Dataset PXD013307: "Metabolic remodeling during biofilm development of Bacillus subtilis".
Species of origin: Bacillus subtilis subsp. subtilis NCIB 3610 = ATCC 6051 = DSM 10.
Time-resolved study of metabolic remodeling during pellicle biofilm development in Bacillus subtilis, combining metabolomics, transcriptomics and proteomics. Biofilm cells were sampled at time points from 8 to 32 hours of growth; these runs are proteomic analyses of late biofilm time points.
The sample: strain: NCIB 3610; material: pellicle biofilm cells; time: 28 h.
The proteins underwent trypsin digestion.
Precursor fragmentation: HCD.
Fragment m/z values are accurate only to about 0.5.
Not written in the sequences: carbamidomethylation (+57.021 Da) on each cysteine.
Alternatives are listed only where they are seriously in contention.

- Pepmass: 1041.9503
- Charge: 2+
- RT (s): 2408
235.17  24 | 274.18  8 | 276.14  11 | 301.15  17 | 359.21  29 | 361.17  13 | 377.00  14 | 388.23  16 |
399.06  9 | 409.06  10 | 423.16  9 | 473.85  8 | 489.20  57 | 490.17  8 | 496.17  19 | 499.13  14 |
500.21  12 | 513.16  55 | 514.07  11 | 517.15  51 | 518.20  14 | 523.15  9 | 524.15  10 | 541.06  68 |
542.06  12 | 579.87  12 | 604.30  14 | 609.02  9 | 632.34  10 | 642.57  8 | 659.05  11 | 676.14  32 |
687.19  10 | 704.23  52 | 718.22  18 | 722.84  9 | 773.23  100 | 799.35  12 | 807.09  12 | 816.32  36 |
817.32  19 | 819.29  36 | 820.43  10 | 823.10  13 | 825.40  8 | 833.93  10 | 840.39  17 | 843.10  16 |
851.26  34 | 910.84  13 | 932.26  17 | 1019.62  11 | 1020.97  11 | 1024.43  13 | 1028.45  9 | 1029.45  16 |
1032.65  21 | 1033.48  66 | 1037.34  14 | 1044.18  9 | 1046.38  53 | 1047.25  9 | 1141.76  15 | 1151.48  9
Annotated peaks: [(361.17, "y3"), (489.20, "y4"), (604.30, "y5"), (718.22, "y6"), (819.29, "y7"), (1046.38, "y9"), (840.39, "y13++"), (541.06, "b5"), (704.23, "b6"), (851.26, "b7"), (1037.34, "b8"), (1151.48, "b9"), (1028.45, "y9-H2O"), (523.15, "b5-H2O"), (524.15, "b5-NH3"), (687.19, "b6-NH3"), (513.16, "a5"), (490.17, "y4 13C"), (542.06, "b5 13C"), (820.43, "y7 13C"), (1047.25, "y9 13C")]
Shortlist:
1) DSSNHYFWNITNDQGER, probability 0.99
Formula: C89H123N27O32; Mass error: +1.6 ppm; Backbone bonds with an ion: 11 of 16; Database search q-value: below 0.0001